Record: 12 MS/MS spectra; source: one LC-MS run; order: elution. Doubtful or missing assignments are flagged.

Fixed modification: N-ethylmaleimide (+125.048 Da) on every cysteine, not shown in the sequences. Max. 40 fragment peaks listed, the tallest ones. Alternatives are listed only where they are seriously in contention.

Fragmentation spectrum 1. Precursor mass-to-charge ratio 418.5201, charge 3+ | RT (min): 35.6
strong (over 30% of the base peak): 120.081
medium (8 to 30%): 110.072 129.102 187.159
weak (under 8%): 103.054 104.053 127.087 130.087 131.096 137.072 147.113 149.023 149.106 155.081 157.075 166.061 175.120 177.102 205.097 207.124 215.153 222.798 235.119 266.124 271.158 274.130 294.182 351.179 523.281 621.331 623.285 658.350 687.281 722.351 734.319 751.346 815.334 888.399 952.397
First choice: FGPHQDM[+15.9949]MFK
Reliability: about even, 55%
Other contenders: FGPHQDMM[+15.9949]FK - about even, 40%
Same sequence; the site is what is uncertain.
Protein's organism: Escherichia coli
What each peak is (best match): 104.053 (immonium M); 110.072 (immonium H); 120.081 (immonium F); 127.087 (internal GP-CO); 129.102 (y1-H2O); 130.087 (y1-NH3); 147.113 (y1); 155.081 (internal GP); 177.102 (a2); 205.097 (b2); 207.124 (internal PH-CO); 235.119 (internal PH); 266.124 (internal HQ); 294.182 (y2); 623.285 (y5-CH4SO); 687.281 (y5); 751.346 (y6-CH4SO); 815.334 (y6); 888.399 (y7-CH4SO); 952.397 (y7)

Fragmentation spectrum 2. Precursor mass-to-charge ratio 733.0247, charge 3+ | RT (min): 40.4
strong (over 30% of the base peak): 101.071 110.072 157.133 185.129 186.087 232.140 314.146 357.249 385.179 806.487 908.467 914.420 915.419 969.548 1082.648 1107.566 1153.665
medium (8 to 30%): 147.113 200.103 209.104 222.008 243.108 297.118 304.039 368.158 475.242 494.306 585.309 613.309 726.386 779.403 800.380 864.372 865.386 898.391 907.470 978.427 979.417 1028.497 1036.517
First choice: LAIAHSADQQALNGGQM[+15.9949]GWGR
Reliability: highly likely, 90%
Protein's organism: Escherichia coli
What each peak is: 101.071 (immonium Q); 110.072 (immonium H); 157.133 (a2); 185.129 (b2); 232.140 (y2); 243.108 (internal GGQ); 475.242 (y4); 779.403 (b8); 800.380 (y8-CH4SO); 864.372 (y8); 907.470 (b9); 914.420 (y9-CH4SO); 978.427 (y9)

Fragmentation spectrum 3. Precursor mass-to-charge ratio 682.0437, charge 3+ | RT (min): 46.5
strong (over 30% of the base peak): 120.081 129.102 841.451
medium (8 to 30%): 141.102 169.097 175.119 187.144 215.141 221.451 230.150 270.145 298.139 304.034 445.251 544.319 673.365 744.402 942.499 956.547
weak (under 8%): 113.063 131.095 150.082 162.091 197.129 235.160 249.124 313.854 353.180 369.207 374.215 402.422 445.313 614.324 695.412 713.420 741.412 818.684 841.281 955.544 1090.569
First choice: LTKPATTLEFTPAEVAAQR
Reliability: almost certain, 99%
Protein's organism: Escherichia coli
What each peak is: 120.081 (immonium F); 141.102 (internal PA-CO); 169.097 (internal PA); 175.119 (y1); 187.144 (a2); 197.129 (b2-H2O); 215.141 (b2); 230.150 (internal TK); 249.124 (internal FT); 270.145 (internal PAT); 298.139 (internal PAE); 374.215 (y3); 445.251 (y4); 544.319 (y5); 673.365 (y6); 695.412 (b7-H2O); 713.420 (b7); 744.402 (y7); 841.451 (y8); 942.499 (y9); 955.544 (b9)

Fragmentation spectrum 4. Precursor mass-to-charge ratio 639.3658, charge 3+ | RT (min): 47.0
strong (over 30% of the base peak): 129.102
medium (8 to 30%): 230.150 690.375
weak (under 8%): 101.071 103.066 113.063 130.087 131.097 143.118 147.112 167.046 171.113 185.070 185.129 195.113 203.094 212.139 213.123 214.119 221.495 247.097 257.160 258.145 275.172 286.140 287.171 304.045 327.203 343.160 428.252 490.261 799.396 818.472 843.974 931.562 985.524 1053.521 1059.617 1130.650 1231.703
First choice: TKGIDGLTAQLKSISQQK
Reliability: almost certain, 99%
Protein's organism: Escherichia coli
What each peak is: 101.071 (immonium Q); 129.102 (y1-H2O); 130.087 (y1-NH3); 147.112 (y1); 212.139 (b2-H2O); 213.123 (b2-NH3); 230.150 (b2); 257.160 (y2-H2O); 258.145 (b5 2+); 275.172 (y2); 286.140 (internal GID); 287.171 (b3); 343.160 (internal GIDG); 490.261 (y4); 690.375 (y6); 818.472 (y7); 843.974 (y16 2+); 931.562 (y8); 985.524 (b10); 1059.617 (y9); 1130.650 (y10); 1231.703 (y11)

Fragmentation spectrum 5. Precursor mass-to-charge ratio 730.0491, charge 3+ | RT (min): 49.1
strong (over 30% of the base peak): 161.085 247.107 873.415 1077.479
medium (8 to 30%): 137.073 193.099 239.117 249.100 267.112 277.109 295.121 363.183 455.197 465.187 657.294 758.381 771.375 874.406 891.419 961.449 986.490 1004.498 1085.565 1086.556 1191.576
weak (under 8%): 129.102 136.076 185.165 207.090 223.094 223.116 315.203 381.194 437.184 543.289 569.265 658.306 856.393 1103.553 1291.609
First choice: EADKLGYNLVVLDSQNNPAK
Reliability: highly likely, 90%
Protein's organism: Escherichia coli
What each peak is: 129.102 (y1-H2O); 136.076 (immonium Y); 315.203 (y3); 543.289 (y5); 758.381 (y7); 873.415 (y8); 874.406 (b8-NH3); 891.419 (b8); 986.490 (y9); 1004.498 (b9); 1085.565 (y10); 1086.556 (b10-NH3)

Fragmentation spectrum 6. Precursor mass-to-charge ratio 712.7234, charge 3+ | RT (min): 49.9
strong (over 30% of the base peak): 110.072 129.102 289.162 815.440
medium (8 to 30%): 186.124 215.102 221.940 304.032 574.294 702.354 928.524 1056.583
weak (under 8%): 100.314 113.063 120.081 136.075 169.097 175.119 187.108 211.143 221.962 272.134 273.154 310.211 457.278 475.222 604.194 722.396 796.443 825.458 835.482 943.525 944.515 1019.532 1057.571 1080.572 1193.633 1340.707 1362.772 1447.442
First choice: VDSGKPLVFHQLIQVADNR
Reliability: almost certain, 99%
Protein's organism: Escherichia coli
What each peak is: 110.072 (immonium H); 120.081 (immonium F); 175.119 (y1); 186.124 (internal GK); 187.108 (a2); 211.143 (internal PL); 215.102 (b2); 272.134 (y2-NH3); 273.154 (internal SGK); 289.162 (y2); 310.211 (internal PLV); 457.278 (internal PLVF); 475.222 (y4); 574.294 (y5); 702.354 (y6); 722.396 (internal PLVFHQ); 815.440 (y7); 825.458 (y14 2+); 928.524 (y8); 943.525 (b9); 1056.583 (y9); 1080.572 (b10); 1193.633 (y10); 1340.707 (y11)

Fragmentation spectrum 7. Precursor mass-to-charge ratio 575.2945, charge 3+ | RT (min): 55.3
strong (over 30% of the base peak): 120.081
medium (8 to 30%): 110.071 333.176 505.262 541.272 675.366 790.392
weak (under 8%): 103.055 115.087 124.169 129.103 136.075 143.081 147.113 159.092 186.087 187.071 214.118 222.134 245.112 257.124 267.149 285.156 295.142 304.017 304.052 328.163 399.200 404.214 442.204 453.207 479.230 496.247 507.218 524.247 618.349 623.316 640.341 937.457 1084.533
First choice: AANANVVFFDGITAGEK
Reliability: almost certain, 99%
Protein's organism: Escherichia coli
What each peak is: 115.087 (a2); 120.081 (immonium F); 129.103 (y1-H2O); 143.081 (b2); 147.113 (y1); 186.087 (internal AN); 187.071 (internal GE); 214.118 (internal NV); 257.124 (b3); 267.149 (internal FF-CO); 285.156 (internal ANV); 295.142 (internal FF); 328.163 (b4); 333.176 (y3); 399.200 (internal NANV); 404.214 (y4); 442.204 (b5); 505.262 (y5); 524.247 (b6-NH3); 541.272 (b6); 618.349 (y6); 623.316 (b7-NH3); 640.341 (b7); 675.366 (y7); 790.392 (y8); 937.457 (y9); 1084.533 (y10)

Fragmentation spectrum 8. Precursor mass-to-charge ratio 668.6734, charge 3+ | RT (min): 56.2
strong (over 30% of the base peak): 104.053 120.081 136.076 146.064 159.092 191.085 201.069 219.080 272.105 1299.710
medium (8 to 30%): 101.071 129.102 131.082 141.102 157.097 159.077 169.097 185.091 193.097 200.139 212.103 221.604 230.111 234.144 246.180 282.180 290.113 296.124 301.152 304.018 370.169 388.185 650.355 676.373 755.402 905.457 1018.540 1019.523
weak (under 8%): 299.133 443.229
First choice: MSASAAWPALLNDKWQSK
Reliability: highly likely, 90%
Protein's organism: Escherichia coli
What each peak is: 101.071 (immonium Q); 104.053 (immonium M); 129.102 (y1-H2O); 131.082 (internal SA-CO); 141.102 (internal PA-CO); 159.077 (internal SA); 159.092 (immonium W); 169.097 (internal PA); 191.085 (a2); 201.069 (b2-H2O); 212.103 (internal ASA-H2O); 219.080 (b2); 230.111 (internal ASA); 234.144 (y2); 272.105 (b3-H2O); 282.180 (internal PAL); 290.113 (b3); 301.152 (internal ASAA); 650.355 (y11 2+); 676.373 (y5); 905.457 (y7); 1018.540 (y8); 1299.710 (y11)

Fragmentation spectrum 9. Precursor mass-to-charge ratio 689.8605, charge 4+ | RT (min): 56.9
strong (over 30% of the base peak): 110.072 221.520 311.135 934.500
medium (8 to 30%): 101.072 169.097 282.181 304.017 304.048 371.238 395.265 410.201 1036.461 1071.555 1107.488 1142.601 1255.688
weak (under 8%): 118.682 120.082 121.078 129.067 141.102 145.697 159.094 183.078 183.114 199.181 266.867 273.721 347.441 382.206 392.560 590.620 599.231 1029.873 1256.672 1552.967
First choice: [-17.0265]-QAQVVM[+15.9949]HDQAPALIIAHSTVFEPVR
Reliability: highly likely, 90%
Protein's organism: Escherichia coli
What each peak is: 101.072 (immonium Q); 110.072 (immonium H); 120.082 (immonium F); 141.102 (internal AP-CO); 169.097 (internal AP); 183.078 (b2); 282.181 (internal PAL); 311.135 (b3); 371.238 (y3); 382.206 (a4); 395.265 (internal PALI); 410.201 (b4); 934.500 (y8); 1036.461 (b9); 1071.555 (y9); 1107.488 (b10); 1142.601 (y10); 1255.688 (y11)

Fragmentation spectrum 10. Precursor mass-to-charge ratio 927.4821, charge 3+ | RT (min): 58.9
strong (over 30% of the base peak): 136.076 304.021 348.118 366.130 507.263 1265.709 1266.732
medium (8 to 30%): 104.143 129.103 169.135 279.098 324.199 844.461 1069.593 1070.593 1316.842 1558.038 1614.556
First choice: YDSIVWNPITYYPVPKPSTQVGQK
Reliability: about even, 60%
What each peak is: 129.103 (y1-H2O); 136.076 (immonium Y); 279.098 (b2); 348.118 (b3-H2O); 366.130 (b3); 844.461 (y8); 1069.593 (y10); 1070.593 (y10 isotope); 1265.709 (y12)

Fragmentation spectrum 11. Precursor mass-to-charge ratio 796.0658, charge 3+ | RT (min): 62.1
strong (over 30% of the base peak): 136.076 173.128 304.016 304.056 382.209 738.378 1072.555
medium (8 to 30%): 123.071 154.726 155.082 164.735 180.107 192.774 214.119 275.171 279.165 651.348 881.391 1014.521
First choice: SINLM[+15.9949]EMPGLNVGYLSYNVQK
Reliability: less likely, 35%
Other contenders: SINLMEM[+15.9949]PGLNVGYLSYNVQK - less likely, 25%
Same sequence; the site is what is uncertain.
What each peak is (best match): 136.076 (immonium Y); 155.082 (internal PG); 173.128 (a2); 214.119 (internal NV); 275.171 (y2); 382.209 (internal PGLN); 651.348 (y5); 738.378 (y6); 1014.521 (y8)

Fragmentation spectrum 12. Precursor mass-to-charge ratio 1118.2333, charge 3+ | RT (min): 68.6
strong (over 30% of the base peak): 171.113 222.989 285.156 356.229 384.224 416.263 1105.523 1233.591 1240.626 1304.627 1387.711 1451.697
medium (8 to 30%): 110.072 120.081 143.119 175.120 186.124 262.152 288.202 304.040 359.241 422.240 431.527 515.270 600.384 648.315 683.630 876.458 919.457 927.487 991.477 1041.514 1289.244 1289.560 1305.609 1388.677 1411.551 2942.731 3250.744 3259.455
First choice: GLNVMQNLLTAHPDVQAVFAQNDEM[+15.9949]ALGALR
Reliability: almost certain, 99%
Protein's organism: Escherichia coli
What each peak is: 110.072 (immonium H); 120.081 (immonium F); 143.119 (a2); 171.113 (b2); 175.120 (y1); 285.156 (b3); 288.202 (y2); 356.229 (a4); 359.241 (y3); 384.224 (b4); 416.263 (y4); 515.270 (b5); 600.384 (y6); 876.458 (y8); 927.487 (y9-CH4SO); 991.477 (y9); 1105.523 (y10); 1233.591 (y11); 1240.626 (y12-CH4SO); 1304.627 (y12); 1451.697 (y13)

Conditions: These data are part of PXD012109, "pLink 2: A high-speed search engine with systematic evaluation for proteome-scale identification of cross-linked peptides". The sample was prepared from Escherichia coli. The proteins underwent trypsin digestion. Which instrument and fragmentation? Q Exactive and HCD.